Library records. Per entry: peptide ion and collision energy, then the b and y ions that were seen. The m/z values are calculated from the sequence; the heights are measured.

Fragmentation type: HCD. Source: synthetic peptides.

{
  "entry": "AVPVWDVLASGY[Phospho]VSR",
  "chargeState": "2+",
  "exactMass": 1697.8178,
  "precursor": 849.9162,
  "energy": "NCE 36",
  "peakList": [[819.340,100,"y7"],[932.424,98,"y8"],[748.303,71,"y6"],[1332.598,63,"y11"],[1031.492,55,"y9"],[1146.519,55,"y10"],[661.271,29,"y5"],[175.119,17,"y1"],[268.166,14,"b3"],[262.151,10,"y2"],[171.113,9,"b2"],[668.340,7,"b6"],[1431.667,7,"y12"],[1528.720,7,"y13"],[361.219,5,"y3"],[367.234,2,"b4"],[604.249,2,"y4"],[951.530,2,"b9"]]
}

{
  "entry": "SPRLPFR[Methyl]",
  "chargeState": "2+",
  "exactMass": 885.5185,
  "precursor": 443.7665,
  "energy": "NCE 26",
  "peakList": [[189.135,100,"y1"],[698.398,91,"b6"],[433.256,58,"y3"],[546.340,51,"y4"],[351.724,24,"y5++"],[400.250,22,"y6++"],[454.277,22,"b4"],[341.193,17,"b3"],[185.092,7,"b2"],[276.169,5,"b5++"],[336.203,4,"y2"]]
}

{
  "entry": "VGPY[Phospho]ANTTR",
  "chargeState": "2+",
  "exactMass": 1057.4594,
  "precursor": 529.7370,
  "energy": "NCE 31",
  "peakList": [[451.692,100,"y7++"],[480.203,55,"y8++"],[562.294,7,"y5"],[805.324,6,"y6"],[902.377,6,"y7"],[959.398,5,"y8"],[491.257,3,"y4"],[157.097,2,"b2"],[175.119,2,"y1"],[377.214,2,"y3"],[276.167,1,"y2"]]
}

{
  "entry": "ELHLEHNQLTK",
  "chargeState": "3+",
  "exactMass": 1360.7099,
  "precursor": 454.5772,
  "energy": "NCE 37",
  "peakList": [[380.193,100,"b3"],[147.113,58,"y1"],[248.160,53,"y2"],[437.214,45,"b7++"],[603.346,22,"y5"],[370.706,20,"y6++"],[361.245,18,"y3"],[501.244,10,"b8++"],[560.299,10,"y9++"],[740.405,10,"y6"],[869.448,9,"y7"],[491.769,8,"y8++"],[243.134,6,"b2"],[489.303,6,"y4"],[873.421,6,"b7"],[435.227,5,"y7++"],[982.532,5,"y8"]]
}

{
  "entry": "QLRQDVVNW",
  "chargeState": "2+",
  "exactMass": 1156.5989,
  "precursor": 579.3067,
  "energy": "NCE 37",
  "peakList": [[641.337,100,"b5"],[740.405,59,"b6"],[839.473,32,"b7"],[205.097,20,"y1"],[953.516,19,"b8"],[319.140,14,"y2"],[321.172,6,"b5++"],[398.251,5,"b3"],[370.706,2,"b6++"],[526.310,2,"b4"],[916.464,2,"y7"],[242.150,1,"b2"]]
}